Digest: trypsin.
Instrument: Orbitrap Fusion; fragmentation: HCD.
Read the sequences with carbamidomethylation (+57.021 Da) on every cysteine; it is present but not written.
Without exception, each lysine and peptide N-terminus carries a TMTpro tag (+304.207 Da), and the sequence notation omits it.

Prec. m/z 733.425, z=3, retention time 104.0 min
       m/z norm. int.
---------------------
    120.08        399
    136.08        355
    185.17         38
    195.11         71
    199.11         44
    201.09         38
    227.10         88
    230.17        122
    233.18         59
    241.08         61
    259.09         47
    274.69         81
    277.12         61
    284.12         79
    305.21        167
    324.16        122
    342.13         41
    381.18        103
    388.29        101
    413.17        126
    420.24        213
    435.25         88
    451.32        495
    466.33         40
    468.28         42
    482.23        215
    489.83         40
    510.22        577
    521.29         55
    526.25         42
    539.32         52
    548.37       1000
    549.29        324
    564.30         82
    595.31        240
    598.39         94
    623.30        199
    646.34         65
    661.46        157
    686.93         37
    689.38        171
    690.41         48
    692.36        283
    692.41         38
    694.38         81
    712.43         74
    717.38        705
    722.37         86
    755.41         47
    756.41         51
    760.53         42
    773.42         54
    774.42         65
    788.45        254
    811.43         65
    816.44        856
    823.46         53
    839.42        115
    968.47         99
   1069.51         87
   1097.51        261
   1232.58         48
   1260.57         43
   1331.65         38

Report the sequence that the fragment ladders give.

Precursor at m/z 733.425 and 3+, hence neutral mass 2197.253 Da.

y series, C-terminal end first, starting from the mass of water plus a proton (19.018):
y1 451.32: +432.30 = K(+304.21)
y2 548.37: +97.05 = P
y3 661.46: +113.09 = L/I
y4 760.53: +99.07 = V
Last y ion to MH+: 1437.73 = a gap of unknown composition

b ions in order from the N-terminus, measured from a proton (1.007):
b1 420.24: +419.23 = D with the terminal +304.21
b2 549.29: +129.05 = E
b3 646.34: +97.05 = P
b4 717.38: +71.04 = A
b5 816.44: +99.06 = V

From b 816.44, y 760.53 and the neutral mass: 622.30 = a gap of unknown composition

These singly charged ions give only part of the sequence: DEPAV(622.30 Da)VLPK. Each L may be isoleucine.

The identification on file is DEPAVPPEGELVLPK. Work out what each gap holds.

622.30 = PPEGEL (calculated 622.296)
The whole peptide comes to 2197.249 Da, against 2197.253 measured.

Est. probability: 99%
Explained peaks:
195.11 PP internal
199.11 EP-CO internal
227.10 EP internal
274.69 y2^2
284.12 PEG internal
305.21 cleaved tag
324.16 PPE internal
381.18 PPEG internal
413.17 PEGE internal
420.24 b1
451.32 y1
510.22 PPEGE internal
521.29 a2
526.25 PEGEL internal
548.37 y2
549.29 b2
623.30 PPEGEL internal
646.34 b3
661.46 y3
689.38 a4
717.38 b4
760.53 y4
788.45 a5
816.44 b5